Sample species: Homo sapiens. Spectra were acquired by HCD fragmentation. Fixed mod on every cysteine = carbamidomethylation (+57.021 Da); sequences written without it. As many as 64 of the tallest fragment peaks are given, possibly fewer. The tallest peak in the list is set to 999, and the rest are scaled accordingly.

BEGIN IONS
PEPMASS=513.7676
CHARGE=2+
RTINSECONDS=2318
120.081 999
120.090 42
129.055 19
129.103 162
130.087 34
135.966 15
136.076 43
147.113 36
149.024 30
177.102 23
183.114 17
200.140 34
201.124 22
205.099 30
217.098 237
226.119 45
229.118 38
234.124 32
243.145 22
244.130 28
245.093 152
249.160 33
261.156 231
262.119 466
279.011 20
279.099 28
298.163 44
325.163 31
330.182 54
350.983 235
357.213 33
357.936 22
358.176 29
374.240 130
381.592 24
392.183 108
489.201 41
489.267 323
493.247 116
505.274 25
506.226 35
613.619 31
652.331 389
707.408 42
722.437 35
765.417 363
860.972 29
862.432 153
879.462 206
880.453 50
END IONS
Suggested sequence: FNLYDLNK [50%] or FNLYDINK [50%]
Observed mass: 1025.521 Da
Peak identities under the best match: 147.11 -> y1 +K, 261.16 -> y2 +N, 374.24 -> y3 +L, 489.27 -> y4 +D, 652.33 -> y5 +Y, 765.42 -> y6 +L, 879.46 -> y7 +N, 262.12 -> b2 +FN, 129.10 -> y1-18, 130.09 -> y1-17, 243.15 -> y2-18, 244.13 -> y2-17, 357.21 -> y3-17, 862.43 -> y7-17, 245.09 -> b2-17, 358.18 -> b3-17, 234.12 -> a2, 201.12 -> internal DL-28, 229.12 -> internal DL, 279.10 -> internal YD, 392.18 -> internal LYD, 506.23 -> internal NLYD, 120.08 -> F immonium, 136.08 -> Y immonium